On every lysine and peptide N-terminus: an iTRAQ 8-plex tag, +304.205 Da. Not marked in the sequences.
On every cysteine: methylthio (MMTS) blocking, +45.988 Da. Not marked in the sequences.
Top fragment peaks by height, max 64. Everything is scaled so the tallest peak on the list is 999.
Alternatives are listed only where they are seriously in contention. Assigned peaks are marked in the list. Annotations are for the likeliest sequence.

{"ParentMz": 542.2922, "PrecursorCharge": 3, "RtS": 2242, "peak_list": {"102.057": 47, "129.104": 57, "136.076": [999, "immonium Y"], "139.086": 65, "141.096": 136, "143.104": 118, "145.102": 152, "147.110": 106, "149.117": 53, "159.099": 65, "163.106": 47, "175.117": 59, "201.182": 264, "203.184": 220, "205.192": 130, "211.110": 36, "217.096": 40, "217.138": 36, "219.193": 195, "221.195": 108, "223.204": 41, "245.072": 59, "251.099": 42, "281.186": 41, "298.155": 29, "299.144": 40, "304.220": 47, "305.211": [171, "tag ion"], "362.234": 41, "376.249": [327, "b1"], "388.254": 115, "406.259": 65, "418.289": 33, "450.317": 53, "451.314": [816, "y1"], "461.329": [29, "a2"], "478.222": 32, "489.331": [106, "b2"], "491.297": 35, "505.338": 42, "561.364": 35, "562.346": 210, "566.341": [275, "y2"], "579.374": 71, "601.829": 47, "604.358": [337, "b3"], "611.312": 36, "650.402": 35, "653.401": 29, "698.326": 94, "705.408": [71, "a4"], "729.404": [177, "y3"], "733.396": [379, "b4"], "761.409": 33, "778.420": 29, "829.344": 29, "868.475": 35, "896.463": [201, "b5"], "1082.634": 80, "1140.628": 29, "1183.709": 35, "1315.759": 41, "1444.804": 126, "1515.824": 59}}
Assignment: ALDEYYDK
Assignment confidence: very high
Not ruled out: none close
Elemental formula: C60[13C]14H113N15[15N]2O23
Error: -3.6 ppm
Share of listed intensity explained: 51%
Cleavages seen: 7 of 7
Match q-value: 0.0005
Protein's organism: Homo sapiens
Order not shown by the fragments: none

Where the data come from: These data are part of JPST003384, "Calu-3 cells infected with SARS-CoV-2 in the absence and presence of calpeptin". Sample origin: Homo sapiens. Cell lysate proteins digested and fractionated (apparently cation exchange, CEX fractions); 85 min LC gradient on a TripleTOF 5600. Proteolysis: trypsin. Measured on TripleTOF 5600.